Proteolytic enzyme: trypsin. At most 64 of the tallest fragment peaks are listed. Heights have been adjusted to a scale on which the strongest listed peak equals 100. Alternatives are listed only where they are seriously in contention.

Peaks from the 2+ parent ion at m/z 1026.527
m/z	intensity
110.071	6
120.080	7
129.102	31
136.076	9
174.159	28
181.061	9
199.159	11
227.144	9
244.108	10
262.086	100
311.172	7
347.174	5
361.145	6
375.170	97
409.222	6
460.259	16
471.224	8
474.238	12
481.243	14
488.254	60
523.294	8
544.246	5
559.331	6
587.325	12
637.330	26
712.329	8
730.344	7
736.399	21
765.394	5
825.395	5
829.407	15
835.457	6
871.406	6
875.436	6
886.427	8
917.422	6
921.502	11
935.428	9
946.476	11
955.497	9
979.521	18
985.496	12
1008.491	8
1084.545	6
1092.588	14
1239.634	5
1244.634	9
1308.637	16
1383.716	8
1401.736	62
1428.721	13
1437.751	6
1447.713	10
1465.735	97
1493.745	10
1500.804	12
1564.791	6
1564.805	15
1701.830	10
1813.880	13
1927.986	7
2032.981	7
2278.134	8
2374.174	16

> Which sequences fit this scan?
NM[+15.9949]IIVPEM[+15.9949]IGSVVGVYNGK (99%)

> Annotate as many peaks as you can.
129.102 (y1-H2O), 136.076 (imm(Y)), 262.086 (b2), 311.172 (b3-CH4SO), 347.174 (a3), 375.170 (b3), 460.259 (a4), 471.224 (b4-NH3), 481.243 (y4), 488.254 (b4), 544.246 (int(PEM[+15.9949]IG)), 559.331 (a5), 587.325 (b5), 637.330 (y6), 736.399 (y7), 979.521 (y10), 1239.634 (y12), 1401.736 (y14-CH4SO), 1447.713 (y14-H2O), 1465.735 (y14), 1500.804 (y15-CH4SO), 1564.805 (y15)

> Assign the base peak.
The signal at m/z 262.086 is annotated b2: the first 2 residues (NM), charge 1+.

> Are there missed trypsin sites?
Missed sites: 0.

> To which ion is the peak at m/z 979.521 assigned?
That peak, m/z 979.521, is y10: the last 10 residues (GSVVGVYNGK), charge 1+.